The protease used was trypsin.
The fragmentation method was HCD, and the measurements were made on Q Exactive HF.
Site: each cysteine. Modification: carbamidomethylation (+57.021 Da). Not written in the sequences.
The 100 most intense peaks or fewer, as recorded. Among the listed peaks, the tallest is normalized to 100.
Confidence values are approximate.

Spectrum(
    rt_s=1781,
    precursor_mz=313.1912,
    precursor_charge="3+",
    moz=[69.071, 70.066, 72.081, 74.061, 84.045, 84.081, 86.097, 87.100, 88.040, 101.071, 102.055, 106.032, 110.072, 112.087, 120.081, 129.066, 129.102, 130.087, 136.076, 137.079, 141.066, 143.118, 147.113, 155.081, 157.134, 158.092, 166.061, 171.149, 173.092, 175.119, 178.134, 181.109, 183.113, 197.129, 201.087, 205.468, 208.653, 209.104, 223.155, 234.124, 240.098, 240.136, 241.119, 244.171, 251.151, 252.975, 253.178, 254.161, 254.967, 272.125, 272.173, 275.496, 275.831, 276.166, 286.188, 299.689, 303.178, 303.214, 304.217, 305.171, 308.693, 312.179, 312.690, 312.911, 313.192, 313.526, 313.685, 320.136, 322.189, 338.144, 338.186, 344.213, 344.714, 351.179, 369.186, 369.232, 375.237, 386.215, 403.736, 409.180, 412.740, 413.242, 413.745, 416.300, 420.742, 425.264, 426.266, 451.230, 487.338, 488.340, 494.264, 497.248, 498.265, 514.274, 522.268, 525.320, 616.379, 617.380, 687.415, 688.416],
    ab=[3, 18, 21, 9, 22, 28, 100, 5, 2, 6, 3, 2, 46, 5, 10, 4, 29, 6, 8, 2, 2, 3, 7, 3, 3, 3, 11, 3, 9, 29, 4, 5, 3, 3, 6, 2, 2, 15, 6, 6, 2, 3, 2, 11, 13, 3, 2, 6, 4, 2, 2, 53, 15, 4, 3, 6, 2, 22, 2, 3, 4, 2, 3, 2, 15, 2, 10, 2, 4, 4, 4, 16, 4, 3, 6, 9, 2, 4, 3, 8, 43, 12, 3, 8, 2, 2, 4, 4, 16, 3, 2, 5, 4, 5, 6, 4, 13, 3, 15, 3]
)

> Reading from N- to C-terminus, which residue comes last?
The residue is arginine (R).

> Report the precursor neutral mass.
936.552 Da, where the mass equals 3 times (m/z − 1.00728).

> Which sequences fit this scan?
LHAEAIKR (prob. 99%)

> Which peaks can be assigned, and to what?
84.045 E-H2O immonium | 84.081 K-NH3 immonium | 86.097 L/I immonium | 87.100 L/I immonium M+1 | 102.055 E immonium | 110.072 H immonium | 112.087 R-NH3 immonium | 158.092 y1-NH3 | 173.092 int AE-CO | 175.119 y1 | 181.109 int HA-CO | 201.087 int AE | 208.653 y3^2 | 209.104 int HA | 223.155 a2 | 244.171 y4^2 | 251.151 b2 | 272.125 int AEA | 275.496 y7^3 | 275.831 y7^3 M+1 | 276.166 y7^3 M+2 | 286.188 y2-NH3 | 299.689 y5-H2O^2 | 303.214 y2 | 304.217 y2 M+1 | 308.693 y5^2 | 313.192 prec^3 | 313.526 prec^3 M+1 | 320.136 int HAE-H2O | 322.189 b3 | 338.144 int HAE | 344.213 y6^2 | 344.714 y6^2 M+1 | 403.736 y7-H2O^2 | 412.740 y7^2 | 413.242 y7^2 M+1 | 413.745 y7^2 M+2 | 416.300 y3 | 451.230 b4 | 487.338 y4 | 488.340 y4 M+1 | 522.268 b5 | 616.379 y5 | 617.380 y5 M+1 | 687.415 y6 | 688.416 y6 M+1